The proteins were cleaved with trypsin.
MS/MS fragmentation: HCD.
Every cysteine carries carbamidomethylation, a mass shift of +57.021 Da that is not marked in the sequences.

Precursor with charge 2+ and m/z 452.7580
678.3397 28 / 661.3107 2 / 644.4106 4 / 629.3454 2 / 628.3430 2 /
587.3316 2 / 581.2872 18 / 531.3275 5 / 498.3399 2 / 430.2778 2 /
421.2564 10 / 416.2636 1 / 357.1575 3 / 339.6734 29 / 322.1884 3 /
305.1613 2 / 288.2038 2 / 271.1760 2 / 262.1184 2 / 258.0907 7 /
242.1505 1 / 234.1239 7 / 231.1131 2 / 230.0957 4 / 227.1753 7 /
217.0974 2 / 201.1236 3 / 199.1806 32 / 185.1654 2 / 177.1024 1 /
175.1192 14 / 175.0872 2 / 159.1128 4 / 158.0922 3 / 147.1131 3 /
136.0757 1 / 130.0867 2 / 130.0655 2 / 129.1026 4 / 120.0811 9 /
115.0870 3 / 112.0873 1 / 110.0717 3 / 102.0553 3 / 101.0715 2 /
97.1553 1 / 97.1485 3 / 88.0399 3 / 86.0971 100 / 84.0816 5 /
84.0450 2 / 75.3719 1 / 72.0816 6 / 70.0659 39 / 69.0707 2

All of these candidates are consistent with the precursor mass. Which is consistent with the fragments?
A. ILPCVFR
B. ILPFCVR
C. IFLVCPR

ILPCVFR (A). Totals of matched b and y ions: 7 for A, 5 for B and 1 for C.

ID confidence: high
Ion assignments: immonium L/I at 86.0971 | immonium P at 70.0659 | a2 at 199.1806 | y5(2+) at 339.6734 | y5 at 678.3397 | y4 at 581.2872 | y1 at 175.1192 | y3 at 421.2564 | immonium F at 120.0811 | internal-PC at 258.0907 | b2 at 227.1753 | immonium V at 72.0816 | internal-PC-CO at 230.0957 | y2 at 322.1884 | internal-PCV at 357.1575 | y1-NH3 at 158.0922 | y5-NH3 at 661.3107 | y2-NH3 at 305.1613 | immonium R-NH3 at 112.0873